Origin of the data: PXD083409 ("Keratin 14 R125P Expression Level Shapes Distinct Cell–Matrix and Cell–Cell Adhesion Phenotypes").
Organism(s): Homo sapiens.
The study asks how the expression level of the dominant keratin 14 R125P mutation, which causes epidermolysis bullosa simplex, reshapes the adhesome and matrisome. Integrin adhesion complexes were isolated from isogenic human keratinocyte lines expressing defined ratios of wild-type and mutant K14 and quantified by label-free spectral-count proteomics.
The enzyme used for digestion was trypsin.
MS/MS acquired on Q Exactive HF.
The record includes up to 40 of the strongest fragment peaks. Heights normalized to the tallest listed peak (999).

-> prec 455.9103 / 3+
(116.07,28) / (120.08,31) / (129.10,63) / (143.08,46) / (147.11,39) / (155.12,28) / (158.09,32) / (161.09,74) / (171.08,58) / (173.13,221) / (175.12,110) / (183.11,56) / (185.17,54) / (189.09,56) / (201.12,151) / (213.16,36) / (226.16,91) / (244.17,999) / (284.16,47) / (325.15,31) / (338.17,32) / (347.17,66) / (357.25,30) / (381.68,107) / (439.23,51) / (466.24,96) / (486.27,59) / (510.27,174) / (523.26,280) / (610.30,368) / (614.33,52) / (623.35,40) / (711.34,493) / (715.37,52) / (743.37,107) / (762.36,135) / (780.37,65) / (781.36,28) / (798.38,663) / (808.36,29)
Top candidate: SRLEQEIATYR
Estimated confidence: good, 90%
Competing matches: none found
Modified residues: none | Elemental formula: C58H96N18O20 | Error: +3.1 ppm | Explained intensity: 13% | Cleavages seen: 6 of 10 | Neutral mass: 1364.709 Da
Fragment annotation: 175.12 is y1 +R, 439.23 is y3 +TY, 510.27 is y4 +A, 623.35 is y5 +I, 486.27 is b4, 614.33 is b5 +Q, 743.37 is b6 +E, 158.09 is y1-NH3, 715.37 is a6